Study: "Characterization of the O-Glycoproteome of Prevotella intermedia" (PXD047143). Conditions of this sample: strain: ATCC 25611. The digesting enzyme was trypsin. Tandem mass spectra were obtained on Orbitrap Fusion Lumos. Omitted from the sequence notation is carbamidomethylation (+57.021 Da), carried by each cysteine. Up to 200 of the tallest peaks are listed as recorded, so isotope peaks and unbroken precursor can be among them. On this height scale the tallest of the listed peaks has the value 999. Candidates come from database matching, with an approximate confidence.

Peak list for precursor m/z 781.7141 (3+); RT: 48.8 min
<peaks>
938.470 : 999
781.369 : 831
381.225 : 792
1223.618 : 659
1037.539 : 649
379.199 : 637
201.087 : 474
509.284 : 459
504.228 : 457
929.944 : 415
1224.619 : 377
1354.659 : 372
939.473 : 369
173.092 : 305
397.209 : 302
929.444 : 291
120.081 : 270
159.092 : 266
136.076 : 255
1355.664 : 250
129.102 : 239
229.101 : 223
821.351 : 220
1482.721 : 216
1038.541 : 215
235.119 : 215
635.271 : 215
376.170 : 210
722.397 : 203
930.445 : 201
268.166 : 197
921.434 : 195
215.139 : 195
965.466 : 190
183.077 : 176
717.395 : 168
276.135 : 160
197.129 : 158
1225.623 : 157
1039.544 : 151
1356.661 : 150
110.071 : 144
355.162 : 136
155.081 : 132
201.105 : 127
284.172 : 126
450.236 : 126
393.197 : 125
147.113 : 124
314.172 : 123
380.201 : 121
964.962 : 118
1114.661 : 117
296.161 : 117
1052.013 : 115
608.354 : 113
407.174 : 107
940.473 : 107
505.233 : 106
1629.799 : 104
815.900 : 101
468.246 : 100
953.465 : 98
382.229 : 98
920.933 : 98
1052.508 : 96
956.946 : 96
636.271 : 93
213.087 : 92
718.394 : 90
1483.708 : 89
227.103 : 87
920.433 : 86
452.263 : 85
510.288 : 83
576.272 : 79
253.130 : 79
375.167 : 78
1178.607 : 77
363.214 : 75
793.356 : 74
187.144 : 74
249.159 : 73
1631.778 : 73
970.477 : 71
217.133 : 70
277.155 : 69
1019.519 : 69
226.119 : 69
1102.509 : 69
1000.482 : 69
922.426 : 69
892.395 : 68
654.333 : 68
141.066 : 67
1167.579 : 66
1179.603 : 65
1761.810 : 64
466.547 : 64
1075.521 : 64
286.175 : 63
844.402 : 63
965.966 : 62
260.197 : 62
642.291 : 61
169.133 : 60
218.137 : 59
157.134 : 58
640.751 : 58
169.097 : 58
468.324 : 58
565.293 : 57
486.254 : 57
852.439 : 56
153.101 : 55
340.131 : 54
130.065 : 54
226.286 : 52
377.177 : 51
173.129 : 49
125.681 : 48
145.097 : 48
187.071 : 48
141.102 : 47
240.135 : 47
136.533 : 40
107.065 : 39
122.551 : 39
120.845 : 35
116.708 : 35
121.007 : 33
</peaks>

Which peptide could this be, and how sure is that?
#1 EALTAPMFQMWVSENVGAPHK, 0.99

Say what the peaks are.
mz,ion
147.113,y1+
284.172,y2+
381.225,y3+
452.263,y4+
509.284,y5+
608.354,y6+
722.397,y7+
938.470,y9+
1037.539,y10+
1223.618,y11+
1354.659,y12+
1482.721,y13+
1629.799,y14+
929.444,y16++
964.962,y17++
201.087,b2+
314.172,b3+
486.254,b5+
129.102,y1-H2O+
363.214,y3-H2O+
920.433,y16-H2O++
183.077,b2-H2O+
296.161,b3-H2O+
397.209,b4-H2O+
468.246,b5-H2O+
1102.509,b10-H2O+
173.092,a2+
286.175,a3+
141.102,int(AP-CO)
169.097,int(AP)
187.144,int(LT-CO)
197.129,int(LT-H2O)
201.105,int(PM-CO)
215.139,int(LT)
226.119,int(GAP)
229.101,int(PM)
235.119,int(PH)
276.135,int(FQ)
376.170,int(PMF)
407.174,int(MFQ)
504.228,int(PMFQ)
635.271,int(PMFQM)
821.351,int(PMFQMW)
110.071,imm(H)
120.081,imm(F)
159.092,imm(W)
377.177,int(PMF) iso1
382.229,y3+ iso1
505.233,int(PMFQ) iso1
510.288,y5+ iso1
636.271,int(PMFQM) iso1
920.933,y16-H2O++ iso1
921.434,y16-H2O++ iso2
929.944,y16++ iso1
930.445,y16++ iso2
939.473,y9+ iso1
940.473,y9+ iso2
965.466,y17++ iso1
965.966,y17++ iso2
1038.541,y10+ iso1
1039.544,y10+ iso2
1224.619,y11+ iso1
1225.623,y11+ iso2
1355.664,y12+ iso1
1356.661,y12+ iso2

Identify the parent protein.
Alpha-2-macroglobulin (CLI71_08720, A0A2A6EEH8), residues 267 to 287; the same sequence is also encoded elsewhere (other genes: 10).

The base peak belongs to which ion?
The peak at m/z 938.470 is assigned to y9+, which represents the last 9 residues (SENVGAPHK), charge 1+.

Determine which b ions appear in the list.
b2, b3 and b5.

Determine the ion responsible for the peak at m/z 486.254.
What appears at m/z 486.254 is b5+, namely the first 5 residues (EALTA), charge 1+.